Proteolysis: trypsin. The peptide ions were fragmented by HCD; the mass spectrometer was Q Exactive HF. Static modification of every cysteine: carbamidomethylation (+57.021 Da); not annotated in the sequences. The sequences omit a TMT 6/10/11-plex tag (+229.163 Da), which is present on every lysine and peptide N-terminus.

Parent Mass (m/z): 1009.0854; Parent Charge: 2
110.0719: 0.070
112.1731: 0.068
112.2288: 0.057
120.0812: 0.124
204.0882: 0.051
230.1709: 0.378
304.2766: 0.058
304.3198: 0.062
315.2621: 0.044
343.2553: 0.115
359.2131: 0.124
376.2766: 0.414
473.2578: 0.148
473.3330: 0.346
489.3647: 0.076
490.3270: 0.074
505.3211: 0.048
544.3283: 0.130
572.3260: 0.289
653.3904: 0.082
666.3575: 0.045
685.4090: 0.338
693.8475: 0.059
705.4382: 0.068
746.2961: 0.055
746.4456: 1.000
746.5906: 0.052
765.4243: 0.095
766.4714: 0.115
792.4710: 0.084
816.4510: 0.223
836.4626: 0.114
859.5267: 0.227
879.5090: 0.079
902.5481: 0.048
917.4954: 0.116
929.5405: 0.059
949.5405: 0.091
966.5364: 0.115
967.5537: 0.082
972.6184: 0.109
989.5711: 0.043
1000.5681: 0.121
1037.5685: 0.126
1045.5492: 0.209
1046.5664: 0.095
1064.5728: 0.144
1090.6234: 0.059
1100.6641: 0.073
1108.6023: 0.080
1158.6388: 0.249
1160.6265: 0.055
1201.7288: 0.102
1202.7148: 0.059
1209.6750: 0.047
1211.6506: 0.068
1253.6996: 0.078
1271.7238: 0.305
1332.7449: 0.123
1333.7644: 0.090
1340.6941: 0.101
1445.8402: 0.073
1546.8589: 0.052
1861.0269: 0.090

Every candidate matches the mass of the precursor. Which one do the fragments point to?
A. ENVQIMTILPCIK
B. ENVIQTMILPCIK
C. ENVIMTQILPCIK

It is C, ENVIMTQILPCIK.

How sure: near certain
Peak annotations: 376.2766 = y1, 489.3647 = y2, 746.4456 = y4, 859.5267 = y5, 972.6184 = y6, 1100.6641 = y7, 1201.7288 = y8, 1332.7449 = y9, 1445.8402 = y10, 359.2131 = b1, 473.2578 = b2, 572.3260 = b3, 685.4090 = b4, 816.4510 = b5, 917.4954 = b6, 1045.5492 = b7, 1158.6388 = b8, 1271.7238 = b9, 1253.6996 = b9-H2O, 544.3283 = a3, 1000.5681 = precursor-NH3^2, 230.1709 = tag ion
Further peaks fit a co-eluting peptide: LCYVALDFEQEM(+15.99)ATAASSSSLEK, charge 3, m/z 1008.84; its peaks: 505.3211 = y2, 705.4382 = y4, 792.4710 = y5, 949.5405 = b6, 966.5364 = y7, 1037.5685 = y8, 1064.5728 = b7, 1108.6023 = y9